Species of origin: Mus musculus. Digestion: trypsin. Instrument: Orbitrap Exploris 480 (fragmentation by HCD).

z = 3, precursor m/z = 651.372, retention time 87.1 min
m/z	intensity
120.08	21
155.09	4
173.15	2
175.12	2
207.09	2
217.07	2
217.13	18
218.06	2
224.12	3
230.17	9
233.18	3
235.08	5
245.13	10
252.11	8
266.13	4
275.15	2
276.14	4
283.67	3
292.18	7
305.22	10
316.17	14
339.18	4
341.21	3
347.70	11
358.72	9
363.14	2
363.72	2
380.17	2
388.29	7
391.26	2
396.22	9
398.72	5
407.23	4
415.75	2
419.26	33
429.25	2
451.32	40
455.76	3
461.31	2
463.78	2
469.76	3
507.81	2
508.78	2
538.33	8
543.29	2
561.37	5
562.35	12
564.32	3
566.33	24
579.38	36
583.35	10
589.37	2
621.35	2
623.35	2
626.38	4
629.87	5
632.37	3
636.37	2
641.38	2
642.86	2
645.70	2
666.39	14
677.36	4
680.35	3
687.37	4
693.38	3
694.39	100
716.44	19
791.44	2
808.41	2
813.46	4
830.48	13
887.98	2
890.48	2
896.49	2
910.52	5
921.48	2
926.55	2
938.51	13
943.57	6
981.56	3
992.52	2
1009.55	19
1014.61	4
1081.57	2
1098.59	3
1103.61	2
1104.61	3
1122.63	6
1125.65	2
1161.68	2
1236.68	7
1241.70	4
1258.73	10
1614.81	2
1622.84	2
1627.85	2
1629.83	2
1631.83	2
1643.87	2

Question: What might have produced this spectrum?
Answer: (+304.21)-NFQPFALNHQK(+304.21) (prob. 0.99)

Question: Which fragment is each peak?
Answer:
120.08	imm(F)
217.13	int(PF-CO)
224.12	int(NH-CO)
245.13	int(PF)
252.11	int(NH)
266.13	int(HQ)
276.14	int(FQ)
305.22	intact tag
316.17	int(PFA)
358.72	y3²⁺
380.17	int(NHQ)
391.26	a1
407.23	y4-NH3²⁺
415.75	y4²⁺
419.26	b1
429.25	int(PFAL)
451.32	y1
463.78	y5-NH3²⁺
507.81	y6²⁺
538.33	a2
543.29	int(PFALN)
561.37	y2-H2O
562.35	y2-NH3
566.33	b2
579.38	y2
621.35	y8-NH3²⁺
629.87	y8²⁺
645.70	precursor-NH3³⁺
666.39	a3
677.36	b3-NH3
680.35	int(PFALNH)
687.37	b9²⁺
694.39	b3
716.44	y3
791.44	b4
813.46	y4-NH3
830.48	y4
910.52	a5
921.48	b5-NH3
926.55	y5-NH3
938.51	b5
943.57	y5
981.56	a6
992.52	b6-NH3
1009.55	b6
1014.61	y6
1104.61	b7-H2O
1122.63	b7
1161.68	y7
1236.68	b8
1241.70	y8-NH3
1258.73	y8

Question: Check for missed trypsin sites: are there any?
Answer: There are none.

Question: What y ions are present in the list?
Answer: y1, y2, y3, y4, y5, y6, y7 and y8.

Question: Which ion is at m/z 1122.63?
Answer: You are looking at b7 at m/z 1122.63, which corresponds to the first 7 residues (NFQPFAL), charge 1+.

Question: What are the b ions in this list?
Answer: b1, b2, b3, b4, b5, b6, b7, b8 and b9.